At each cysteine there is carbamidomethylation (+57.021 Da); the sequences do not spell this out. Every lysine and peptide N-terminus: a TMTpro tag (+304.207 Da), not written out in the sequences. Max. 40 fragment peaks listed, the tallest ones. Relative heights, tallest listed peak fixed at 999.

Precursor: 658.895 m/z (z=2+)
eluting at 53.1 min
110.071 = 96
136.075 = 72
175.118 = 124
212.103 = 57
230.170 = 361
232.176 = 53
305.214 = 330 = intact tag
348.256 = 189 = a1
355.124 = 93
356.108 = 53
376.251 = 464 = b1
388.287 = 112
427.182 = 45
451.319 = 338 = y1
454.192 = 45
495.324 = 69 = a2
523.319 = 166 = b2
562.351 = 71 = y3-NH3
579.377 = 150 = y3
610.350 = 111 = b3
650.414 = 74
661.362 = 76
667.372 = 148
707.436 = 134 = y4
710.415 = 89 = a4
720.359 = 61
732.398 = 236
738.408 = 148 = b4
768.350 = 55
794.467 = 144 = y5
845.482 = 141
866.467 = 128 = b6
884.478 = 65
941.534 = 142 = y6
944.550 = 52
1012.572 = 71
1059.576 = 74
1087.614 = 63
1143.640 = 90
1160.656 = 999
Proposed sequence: AFSQAGK
Assignment confidence: almost certain
PTMs: only the fixed ones
Molecular formula: C47[13C]14H99N11[15N]4O16
Theoretical neutral mass: 1315.7745 Da
Explained intensity: 45%
Backbone bonds with an ion: 5 of 6
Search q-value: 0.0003
Species: Mus musculus
Residues the ladder does not order: A5-G6

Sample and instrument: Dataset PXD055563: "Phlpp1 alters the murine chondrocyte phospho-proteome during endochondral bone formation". The sample comes from Mus musculus. Recorded for this sample: material: chondrocytes; extract: total protein (unenriched); fraction: 02. The protease here was trypsin. Data were collected on Orbitrap Fusion Lumos.